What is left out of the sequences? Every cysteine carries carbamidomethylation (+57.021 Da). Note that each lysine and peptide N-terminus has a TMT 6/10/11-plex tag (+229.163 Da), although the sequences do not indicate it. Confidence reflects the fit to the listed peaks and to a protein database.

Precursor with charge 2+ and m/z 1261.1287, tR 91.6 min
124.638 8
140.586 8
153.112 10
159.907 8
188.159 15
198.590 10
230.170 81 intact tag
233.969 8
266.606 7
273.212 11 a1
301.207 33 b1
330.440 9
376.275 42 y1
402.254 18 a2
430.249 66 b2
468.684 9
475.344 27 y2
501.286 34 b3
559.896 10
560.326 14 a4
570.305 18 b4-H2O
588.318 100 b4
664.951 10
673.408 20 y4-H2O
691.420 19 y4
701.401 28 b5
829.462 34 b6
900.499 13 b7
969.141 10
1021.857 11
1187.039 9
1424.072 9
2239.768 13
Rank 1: AEASIQAGAGDGEWEESEVK
Conf.: high, 99%
Other possibilities: none found
Mods: only the fixed ones | Elemental formula: C102[13C]8H171N25[15N]2O40 | Calculated monoisotopic mass: 2520.2386 Da | From protein: Neuroblast differentiation-associated protein AHNAK (AHNAK, Q09666) | Organism: Homo sapiens

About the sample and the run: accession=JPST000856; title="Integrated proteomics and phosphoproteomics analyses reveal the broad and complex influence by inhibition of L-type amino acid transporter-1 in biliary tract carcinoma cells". Species: Homo sapiens. Sample conditions: strain: KKU-100; material: biliary tract cancer cells; extract: whole proteome. The protein sample was treated with trypsin for digestion. Instrument | Q Exactive.